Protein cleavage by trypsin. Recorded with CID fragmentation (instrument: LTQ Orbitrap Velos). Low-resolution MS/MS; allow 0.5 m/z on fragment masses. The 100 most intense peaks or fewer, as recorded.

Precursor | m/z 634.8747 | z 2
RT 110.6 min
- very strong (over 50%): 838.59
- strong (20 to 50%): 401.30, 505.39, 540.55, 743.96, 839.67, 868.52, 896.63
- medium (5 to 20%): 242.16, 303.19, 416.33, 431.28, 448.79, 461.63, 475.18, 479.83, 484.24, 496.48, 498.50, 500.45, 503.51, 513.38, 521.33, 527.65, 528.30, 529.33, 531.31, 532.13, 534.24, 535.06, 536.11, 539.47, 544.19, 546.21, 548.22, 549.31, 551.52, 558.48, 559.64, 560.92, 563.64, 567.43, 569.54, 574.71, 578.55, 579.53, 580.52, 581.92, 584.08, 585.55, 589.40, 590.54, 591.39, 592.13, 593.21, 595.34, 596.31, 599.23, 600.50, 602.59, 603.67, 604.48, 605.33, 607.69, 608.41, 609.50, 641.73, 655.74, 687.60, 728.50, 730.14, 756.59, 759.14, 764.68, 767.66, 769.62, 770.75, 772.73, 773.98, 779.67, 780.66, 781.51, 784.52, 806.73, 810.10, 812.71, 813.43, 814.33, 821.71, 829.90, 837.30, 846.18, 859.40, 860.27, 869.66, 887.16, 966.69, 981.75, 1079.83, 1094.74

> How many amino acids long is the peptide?
A total of 10 residues.

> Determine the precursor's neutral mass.
The expression (m/z − 1.00728) × 2 evaluates to 1267.735 Da.

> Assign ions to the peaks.
401.30 [y3 +LLR] | 500.45 [y4 +V] | 838.59 [y7 +PQL] | 966.69 [y8 +Q] | 1079.83 [y9 +I] | 540.55 [y9++] | 303.19 [b2 +[Acetyl]-M[Oxidation]I] | 431.28 [b3 +Q] | 528.30 [b4 +P] | 868.52 [b7 +QLV] | 1094.74 [b9 +LL] | 839.67 [y7 iso1]

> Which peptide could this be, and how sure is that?
[Acetyl]-M[Oxidation]IQPQLVLLR
Est. probability: 0.99

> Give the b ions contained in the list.
b2, b3, b4, b7 and b9.

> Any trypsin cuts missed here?
Zero.

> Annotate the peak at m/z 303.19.
You are looking at b2 at m/z 303.19, which corresponds to the first 2 residues (MI), charge 1+.

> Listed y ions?
y3, y4, y7, y8 and y9.